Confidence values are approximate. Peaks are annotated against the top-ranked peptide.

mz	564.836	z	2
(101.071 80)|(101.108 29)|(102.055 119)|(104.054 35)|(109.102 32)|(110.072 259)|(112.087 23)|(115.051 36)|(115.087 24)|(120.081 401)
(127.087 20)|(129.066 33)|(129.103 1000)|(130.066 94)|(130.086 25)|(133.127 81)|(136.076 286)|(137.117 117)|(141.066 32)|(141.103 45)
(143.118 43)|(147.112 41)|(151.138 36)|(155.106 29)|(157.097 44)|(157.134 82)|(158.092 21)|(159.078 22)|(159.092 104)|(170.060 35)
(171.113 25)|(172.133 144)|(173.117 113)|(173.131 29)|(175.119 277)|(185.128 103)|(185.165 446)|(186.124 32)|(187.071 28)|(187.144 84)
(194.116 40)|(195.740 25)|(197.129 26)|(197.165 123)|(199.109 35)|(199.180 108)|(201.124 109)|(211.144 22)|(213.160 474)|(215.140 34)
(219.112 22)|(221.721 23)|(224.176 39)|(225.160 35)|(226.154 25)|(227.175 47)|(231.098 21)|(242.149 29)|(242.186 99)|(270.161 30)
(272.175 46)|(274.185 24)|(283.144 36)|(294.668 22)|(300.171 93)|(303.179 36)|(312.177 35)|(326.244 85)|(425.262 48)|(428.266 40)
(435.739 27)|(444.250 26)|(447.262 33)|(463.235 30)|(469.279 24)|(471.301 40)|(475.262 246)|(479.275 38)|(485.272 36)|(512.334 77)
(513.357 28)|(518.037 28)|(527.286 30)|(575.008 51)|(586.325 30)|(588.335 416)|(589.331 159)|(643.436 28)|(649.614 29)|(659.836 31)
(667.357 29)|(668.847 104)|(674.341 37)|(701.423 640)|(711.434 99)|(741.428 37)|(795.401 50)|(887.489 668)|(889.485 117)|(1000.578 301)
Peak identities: y1 +R = 175.119, y2 +H = 312.177, y3 +L = 425.262, y4 +Y = 588.335, y4^2 = 294.668, y5 +I = 701.423, y6 +W = 887.489, y6^2 = 444.250, y7 +L = 1000.578, b2 +KL = 242.186, b3 +W = 428.266, y1-NH3 = 158.092, y6-NH3^2 = 435.739, b2-H2O = 224.176, b2-NH3 = 225.160, a1 = 101.108, internal-WIY = 463.235, Imm-H = 110.072, Imm-R-NH3 = 112.087, Imm-Y = 136.076, Imm-W = 159.092
Match: KLWIYLHR [firm]
Modified residues: none; Formula: C56H85N15O10; Monoisotopic mass: 1127.6604 Da; Protein's organism: Homo sapiens; Neutral mass: 1127.657 Da; Residues the ladder does not order: none

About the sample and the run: Biological source: Homo sapiens. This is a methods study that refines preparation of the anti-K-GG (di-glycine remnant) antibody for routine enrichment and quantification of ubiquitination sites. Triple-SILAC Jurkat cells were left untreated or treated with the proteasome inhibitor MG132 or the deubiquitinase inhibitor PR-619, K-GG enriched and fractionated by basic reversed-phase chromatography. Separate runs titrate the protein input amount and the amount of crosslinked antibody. Recorded for this sample: strain: Jurkat; extract: K-GG peptide immunoprecipitation; method: SILAC triple labelling (light/medium/heavy), basic reversed-phase fractionation; fraction: basic reversed-phase fraction 2. Enzyme used for proteolysis: trypsin. Fragmentation | HCD.